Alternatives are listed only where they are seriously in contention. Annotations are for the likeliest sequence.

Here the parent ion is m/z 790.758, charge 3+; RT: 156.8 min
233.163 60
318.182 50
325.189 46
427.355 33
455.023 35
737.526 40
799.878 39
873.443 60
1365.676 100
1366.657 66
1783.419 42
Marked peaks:
a(2)	233.163
b(3)	318.182
internal PLN	325.189
y(9)	873.443
y(13)	1365.676
Possible sequences:
1) FLGIPLNLHPTFFPVSGDTAAR, probability 60%
2) other, probability 40%
Observed mass: 2369.252 Da

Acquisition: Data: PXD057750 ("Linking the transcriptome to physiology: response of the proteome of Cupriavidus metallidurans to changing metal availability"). Taxon: Cupriavidus metallidurans CH34. The digestion used trypsin. The spectra come from Orbitrap Exploris 480, and fragmentation was by HCD.